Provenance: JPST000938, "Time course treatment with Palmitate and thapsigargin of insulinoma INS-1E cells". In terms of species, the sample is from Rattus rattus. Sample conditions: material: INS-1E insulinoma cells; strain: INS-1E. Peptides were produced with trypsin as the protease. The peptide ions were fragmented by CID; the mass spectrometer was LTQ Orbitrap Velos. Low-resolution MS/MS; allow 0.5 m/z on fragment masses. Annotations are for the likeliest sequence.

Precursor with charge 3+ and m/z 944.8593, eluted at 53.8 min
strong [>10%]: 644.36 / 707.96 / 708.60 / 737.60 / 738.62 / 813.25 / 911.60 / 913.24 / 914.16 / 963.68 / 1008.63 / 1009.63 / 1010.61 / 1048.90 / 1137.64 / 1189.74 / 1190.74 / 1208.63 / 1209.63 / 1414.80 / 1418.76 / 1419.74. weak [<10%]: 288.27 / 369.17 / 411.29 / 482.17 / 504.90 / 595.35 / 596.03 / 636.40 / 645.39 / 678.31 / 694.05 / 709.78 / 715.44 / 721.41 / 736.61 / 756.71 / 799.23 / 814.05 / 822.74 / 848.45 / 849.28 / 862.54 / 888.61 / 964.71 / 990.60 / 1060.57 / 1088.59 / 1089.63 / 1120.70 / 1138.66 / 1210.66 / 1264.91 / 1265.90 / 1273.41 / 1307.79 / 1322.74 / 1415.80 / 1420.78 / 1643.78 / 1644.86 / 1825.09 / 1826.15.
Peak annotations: y2 +LR 288.27, y6 644.36, y7 +A 715.44, y9 +PV 911.60, y10 +P 1008.63, y10 2+ 504.90, y11 +E 1137.64, y12 +A 1208.63, y14 +PI 1418.76, y16 +PQ 1643.78, y16 2+ 822.74, y20 2+ 1048.90, b1 +[+304.2054]-K[+304.2054] 737.60, b3 +PE 963.68, b4 +P 1060.57, b5 +E 1189.74, b5 2+ 595.35, b7 +PQ 1414.80, b7 2+ 707.96, b8 2+ +P 756.71, b9 2+ +I 813.25, b10 2+ +A 848.45, b11 +E 1825.09, b11 2+ 913.24, b19 2+ 1273.41, y10-H2O 990.60, y11-NH3 1120.70, y6 13C 645.39, b1 13C 738.62, b3 13C 964.71, y10 13C 1009.63, y11 13C 1138.66, b5 13C 1190.74, y12 13C 1209.63, b7 13C 1415.80, y14 13C 1419.74, y16 13C 1644.86, b11 13C 1826.15
Putative peptide: [+304.2054]-K[+304.2054]PEPEPQPIAEPPVAPSGDLR - 0.99
Formula: C113[13C]14H206N32[15N]2O38
Calculated monoisotopic mass: 2831.5643 Da
Precursor error: -2.9 ppm
Cleavages seen: 13 of 20
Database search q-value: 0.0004
Precursor neutral mass: 2831.556 Da
Order not shown by the fragments: P2-E3, P6-Q7, P13-V14, P16-D19, L20-R21